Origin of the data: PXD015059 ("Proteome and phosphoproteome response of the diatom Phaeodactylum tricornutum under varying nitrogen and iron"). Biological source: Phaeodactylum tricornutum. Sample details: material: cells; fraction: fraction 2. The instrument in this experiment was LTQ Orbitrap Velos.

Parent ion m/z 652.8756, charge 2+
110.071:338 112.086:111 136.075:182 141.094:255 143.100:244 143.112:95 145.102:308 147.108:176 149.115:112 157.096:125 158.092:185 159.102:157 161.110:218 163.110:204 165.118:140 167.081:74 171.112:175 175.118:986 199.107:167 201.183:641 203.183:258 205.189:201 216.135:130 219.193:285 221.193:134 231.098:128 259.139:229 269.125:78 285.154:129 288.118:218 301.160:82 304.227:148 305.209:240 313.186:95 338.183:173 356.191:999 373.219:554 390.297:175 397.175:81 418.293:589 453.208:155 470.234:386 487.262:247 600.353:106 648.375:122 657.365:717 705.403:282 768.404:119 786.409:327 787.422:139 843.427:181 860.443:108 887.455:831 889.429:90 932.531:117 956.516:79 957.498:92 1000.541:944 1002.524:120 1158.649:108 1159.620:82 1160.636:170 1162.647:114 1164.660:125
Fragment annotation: 175.118 [y1 +R], 373.219 [y3 +PT], 487.262 [y4 +N], 657.365 [y6 +GL], 786.409 [y7 +E], 887.455 [y8 +T], 418.293 [b1 +(itraq8)-I], 705.403 [b4 +TEG], 932.531 [b6 +LN], 158.092 [y1-NH3], 259.139 [y2-NH3], 356.191 [y3-NH3], 470.234 [y4-NH3], 768.404 [y7-H2O], 390.297 [a1], 171.112 [internal GL], 199.107 [internal PT], 231.098 [internal TE], 285.154 [internal GLN], 288.118 [internal TEG], 112.086 [imm(R-NH3)], 305.209 [cleaved tag], 787.422 [y7+i]
Candidates, best first: {"(itraq8)-ITEGLNPTR": 0.99}
Modifications: an iTRAQ 8-plex tag on the N-terminus
Elemental formula: C49[13C]7H97N16[15N]O18
Error: -2.8 ppm
Intensity explained: 52%
Bonds covered: 7 of 8
Order not shown by the fragments: P7-T8